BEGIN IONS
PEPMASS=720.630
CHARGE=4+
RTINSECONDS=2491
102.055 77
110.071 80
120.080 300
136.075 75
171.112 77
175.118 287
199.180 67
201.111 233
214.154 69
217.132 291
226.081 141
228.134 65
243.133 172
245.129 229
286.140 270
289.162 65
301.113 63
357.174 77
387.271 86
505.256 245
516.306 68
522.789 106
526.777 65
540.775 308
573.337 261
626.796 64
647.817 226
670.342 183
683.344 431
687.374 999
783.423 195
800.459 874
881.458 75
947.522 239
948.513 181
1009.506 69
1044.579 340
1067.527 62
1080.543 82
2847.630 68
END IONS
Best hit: LGDPAEYAHLVQAIIEN[Deamidated]PFLNGEVIR
P(correct): 70%
Could also be: LGDPAEYAHLVQAIIENPFLNGEVIR isolated at M+1 (25%)
Either deamidation, or the instrument picked a heavier isotope.
Observed mass: 2878.491 Da
Annotated peaks, taking the likeliest candidate: 102.055 = immonium E | 110.071 = immonium H | 120.080 = immonium F | 136.075 = immonium Y | 171.112 = b2+ | 175.118 = y1+ | 217.132 = int(PF-CO) | 228.134 = int(VQ) | 243.133 = int(IE) | 245.129 = int(PF) | 286.140 = b3+ | 301.113 = int(NGE) | 387.271 = y3+ | 516.306 = y4+ | 522.789 = y9++ | 573.337 = y5+ | 647.817 = b12++ | 670.342 = y6-NH3+ | 683.344 = b13++ | 687.374 = y6+ | 783.423 = y7-NH3+ | 800.459 = y7+ | 947.522 = y8+ | 1044.579 = y9+ | 1067.527 = b10+

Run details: Origin (species): Homo sapiens. The sample: material: breast tumor biopsy tissue; clinical group: breast adenocarcinoma. Proteins were subjected to digestion with trypsin. Fragmentation used: HCD.